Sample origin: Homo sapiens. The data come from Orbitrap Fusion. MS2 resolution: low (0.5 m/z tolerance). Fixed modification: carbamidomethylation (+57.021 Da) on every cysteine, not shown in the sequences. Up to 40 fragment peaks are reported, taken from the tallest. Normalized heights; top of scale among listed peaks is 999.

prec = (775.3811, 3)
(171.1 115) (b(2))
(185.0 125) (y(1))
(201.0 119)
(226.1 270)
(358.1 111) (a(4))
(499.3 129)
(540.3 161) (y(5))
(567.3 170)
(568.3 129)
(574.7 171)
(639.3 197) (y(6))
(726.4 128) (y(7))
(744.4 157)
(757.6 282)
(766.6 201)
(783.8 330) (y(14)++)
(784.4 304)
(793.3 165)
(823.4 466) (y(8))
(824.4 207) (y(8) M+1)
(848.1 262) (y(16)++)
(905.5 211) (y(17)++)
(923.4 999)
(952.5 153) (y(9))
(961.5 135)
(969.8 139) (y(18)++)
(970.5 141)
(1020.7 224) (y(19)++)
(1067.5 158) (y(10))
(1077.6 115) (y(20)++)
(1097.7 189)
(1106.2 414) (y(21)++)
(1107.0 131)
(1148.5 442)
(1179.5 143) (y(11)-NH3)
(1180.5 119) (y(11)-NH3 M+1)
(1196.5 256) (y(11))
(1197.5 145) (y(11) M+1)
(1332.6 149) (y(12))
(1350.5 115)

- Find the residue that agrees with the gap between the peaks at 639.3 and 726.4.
  With a residue mass of 87.0, serine (S) matches the gap of 87.1.

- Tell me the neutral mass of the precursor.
  Taking the proton mass 1.00728 off the m/z and then multiplying by 3 gives 2323.121 Da.

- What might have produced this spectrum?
  IGNTEDGAPHK(+8)EDEPSVGQVAR(+10)
Conf.: confident, 99%
Other candidates: -

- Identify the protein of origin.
  (E3-independent) E2 ubiquitin-conjugating enzyme (UBE2O, Q9C0C9), residues 662 to 683.

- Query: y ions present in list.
  y1, y5, y6, y7, y8, y9, y10, y11, y12, y14, y16, y17, y18, y19, y20 and y21.